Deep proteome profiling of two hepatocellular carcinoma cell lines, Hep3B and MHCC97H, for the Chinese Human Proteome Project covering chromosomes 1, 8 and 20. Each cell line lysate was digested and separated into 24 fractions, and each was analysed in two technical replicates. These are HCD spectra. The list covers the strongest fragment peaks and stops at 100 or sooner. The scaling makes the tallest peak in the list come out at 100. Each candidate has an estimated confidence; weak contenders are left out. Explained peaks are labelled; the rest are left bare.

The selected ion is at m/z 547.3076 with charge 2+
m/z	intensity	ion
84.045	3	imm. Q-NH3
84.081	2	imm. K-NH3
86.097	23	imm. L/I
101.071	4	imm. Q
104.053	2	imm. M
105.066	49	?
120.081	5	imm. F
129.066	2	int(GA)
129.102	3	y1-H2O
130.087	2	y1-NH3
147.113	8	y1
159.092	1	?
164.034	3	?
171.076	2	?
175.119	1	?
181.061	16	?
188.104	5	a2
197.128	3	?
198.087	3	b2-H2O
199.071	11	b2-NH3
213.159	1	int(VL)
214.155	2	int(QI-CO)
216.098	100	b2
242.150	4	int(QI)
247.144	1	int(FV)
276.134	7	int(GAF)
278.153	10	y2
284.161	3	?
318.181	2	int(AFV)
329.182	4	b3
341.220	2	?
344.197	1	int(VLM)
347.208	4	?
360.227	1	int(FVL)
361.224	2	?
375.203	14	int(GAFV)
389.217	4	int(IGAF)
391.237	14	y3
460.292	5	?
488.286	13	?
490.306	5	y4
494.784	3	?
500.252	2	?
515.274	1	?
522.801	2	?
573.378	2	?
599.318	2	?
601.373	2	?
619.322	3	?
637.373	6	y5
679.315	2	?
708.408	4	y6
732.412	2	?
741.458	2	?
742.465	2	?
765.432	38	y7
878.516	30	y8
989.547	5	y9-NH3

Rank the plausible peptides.
SQIGAFVLMK
Posterior probability: 0.99

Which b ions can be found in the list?
b2 and b3.

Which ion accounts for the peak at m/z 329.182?
Ion: b3. m/z: 329.182. Corresponds to the first 3 residues (SQI), charge 1+.

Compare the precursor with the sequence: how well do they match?
Referenced to the computed m/z of 547.3074, the error is +0.5 ppm.